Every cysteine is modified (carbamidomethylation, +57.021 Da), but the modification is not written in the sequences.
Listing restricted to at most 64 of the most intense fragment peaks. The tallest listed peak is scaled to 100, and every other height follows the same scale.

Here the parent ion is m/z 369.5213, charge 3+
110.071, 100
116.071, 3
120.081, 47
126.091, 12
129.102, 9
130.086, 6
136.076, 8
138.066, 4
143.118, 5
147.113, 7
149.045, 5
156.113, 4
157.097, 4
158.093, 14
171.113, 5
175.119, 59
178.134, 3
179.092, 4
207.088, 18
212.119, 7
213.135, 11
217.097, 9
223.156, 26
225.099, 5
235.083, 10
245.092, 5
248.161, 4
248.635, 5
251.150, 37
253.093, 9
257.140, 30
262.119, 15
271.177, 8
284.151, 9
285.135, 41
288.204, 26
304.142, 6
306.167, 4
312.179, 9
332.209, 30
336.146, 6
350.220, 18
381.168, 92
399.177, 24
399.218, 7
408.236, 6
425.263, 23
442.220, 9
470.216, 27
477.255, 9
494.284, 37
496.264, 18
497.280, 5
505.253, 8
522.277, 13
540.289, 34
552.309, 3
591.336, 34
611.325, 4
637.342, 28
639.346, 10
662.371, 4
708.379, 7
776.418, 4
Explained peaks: 175.119 is y1 +R, 288.204 is y2 +I, 425.263 is y3 +H, 213.135 is y3 2+, 540.289 is y4 +S[+27.9949], 637.342 is y5 +P, 708.379 is y6 +A, 285.135 is b2 +HF, 399.177 is b3 +N, 470.216 is b4 +A, 158.093 is y1-NH3, 271.177 is y2-NH3, 408.236 is y3-NH3, 522.277 is y4-H2O, 381.168 is b3-H2O, 257.140 is a2, 442.220 is a4, 223.156 is internal-HI-CO, 225.099 is internal-S[+27.9949]H-CO, 235.083 is internal-S[+27.9949]H-H2O, 251.150 is internal-HI, 253.093 is internal-S[+27.9949]H, 262.119 is internal-FN, 110.071 is imm H, 120.081 is imm F
Top hit: HFNAPS[+27.9949]HIR
P(correct): 0.90
PTMs: formylation on S6
Monoisotopic mass: 1105.5417 Da
Error: +0.3 ppm
Explained intensity: 66%
Backbone bonds with an ion: 7 of 8
Order not shown by the fragments: H1-F2

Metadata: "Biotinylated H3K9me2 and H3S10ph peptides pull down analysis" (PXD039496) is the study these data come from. Species sampled: Mus musculus. Digestion enzyme: trypsin. Run on Orbitrap Fusion Lumos. These are deconvoluted peaks, so an ion of higher charge, the precursor included, can appear at its 1+ m/z.